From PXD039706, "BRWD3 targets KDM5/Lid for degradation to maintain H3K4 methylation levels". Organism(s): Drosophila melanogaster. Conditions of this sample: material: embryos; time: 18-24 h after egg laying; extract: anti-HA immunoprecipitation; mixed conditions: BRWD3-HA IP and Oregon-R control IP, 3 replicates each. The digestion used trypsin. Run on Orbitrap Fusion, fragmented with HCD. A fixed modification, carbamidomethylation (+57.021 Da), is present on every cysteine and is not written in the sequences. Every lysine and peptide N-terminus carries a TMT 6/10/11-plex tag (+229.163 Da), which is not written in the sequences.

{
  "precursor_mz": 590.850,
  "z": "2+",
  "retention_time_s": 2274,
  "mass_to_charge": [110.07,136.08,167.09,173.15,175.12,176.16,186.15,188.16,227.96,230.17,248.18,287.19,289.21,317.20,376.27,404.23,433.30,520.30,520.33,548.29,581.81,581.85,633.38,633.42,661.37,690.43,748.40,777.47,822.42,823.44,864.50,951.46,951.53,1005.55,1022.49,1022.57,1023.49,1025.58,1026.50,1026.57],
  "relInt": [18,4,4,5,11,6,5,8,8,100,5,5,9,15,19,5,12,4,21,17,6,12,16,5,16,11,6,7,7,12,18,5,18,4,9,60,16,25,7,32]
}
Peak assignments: 230.17 = cleaved tag, 520.33 = y3, 376.27 = y1, 864.50 = y7, 548.29 = b4, 661.37 = b5, 633.38 = a5, 317.20 = b1, 581.85 = precursor-H2O²⁺, 433.30 = y2, 690.43 = y5, 289.21 = a1, 777.47 = y6, 748.40 = b6, 404.23 = b2, 633.42 = y4
Potential peptides:
* SSSGLSGK, very strong
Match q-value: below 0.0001
Protein: Zinc finger FYVE domain-containing protein (Sara, Q960V6)
Protein positions: 1128-1135
Protein's organism: Drosophila melanogaster
Order taken from the database: none